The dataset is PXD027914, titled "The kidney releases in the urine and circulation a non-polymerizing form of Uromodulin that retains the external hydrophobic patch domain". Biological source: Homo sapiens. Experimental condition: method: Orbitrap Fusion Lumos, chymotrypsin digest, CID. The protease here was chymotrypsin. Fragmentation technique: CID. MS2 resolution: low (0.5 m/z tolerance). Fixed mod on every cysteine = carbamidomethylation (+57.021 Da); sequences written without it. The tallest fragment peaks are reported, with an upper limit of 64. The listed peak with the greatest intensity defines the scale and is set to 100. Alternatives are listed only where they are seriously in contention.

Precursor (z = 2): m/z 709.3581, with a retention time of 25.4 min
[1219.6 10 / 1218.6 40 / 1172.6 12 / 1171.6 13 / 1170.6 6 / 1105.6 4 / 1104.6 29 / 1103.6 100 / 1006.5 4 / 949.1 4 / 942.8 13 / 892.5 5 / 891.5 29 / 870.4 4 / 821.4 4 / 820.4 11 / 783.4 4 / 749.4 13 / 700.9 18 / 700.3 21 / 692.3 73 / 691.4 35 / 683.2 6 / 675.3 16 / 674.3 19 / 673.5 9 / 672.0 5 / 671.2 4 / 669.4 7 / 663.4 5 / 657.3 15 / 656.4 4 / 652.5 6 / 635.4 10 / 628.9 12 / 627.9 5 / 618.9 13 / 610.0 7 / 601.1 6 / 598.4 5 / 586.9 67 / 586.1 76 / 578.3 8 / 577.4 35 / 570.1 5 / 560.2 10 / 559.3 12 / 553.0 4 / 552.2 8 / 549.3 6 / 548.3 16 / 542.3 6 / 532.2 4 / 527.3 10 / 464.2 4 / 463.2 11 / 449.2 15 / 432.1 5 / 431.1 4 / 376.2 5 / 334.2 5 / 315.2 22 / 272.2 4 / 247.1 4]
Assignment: AKDPDAANSPIRY
Est. probability: 99%
Elemental formula: C61H96N18O21; Precursor mass error: +1.3 ppm; Bond coverage: 9 of 12; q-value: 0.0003; From protein: Cadherin-11 (CDH11, P55287); Species: Homo sapiens; Measured neutral mass: 1416.702 Da; Cleavage: one end was not made by the enzyme
Fragment ions: 548.3 y4, 635.4 y5, 749.4 y6, 820.4 y7, 891.5 y8, 1006.5 y9, 1103.6 y10, 552.2 y10++, 1218.6 y11, 315.2 b3, 527.3 b5, 598.4 b6, 669.4 b7, 783.4 b8, 870.4 b9, 618.9 b12++, 652.5 b7-NH3, 700.3 precursor-H2O++, 549.3 y4 iso1, 821.4 y7 iso1, 892.5 y8 iso1, 1104.6 y10 iso1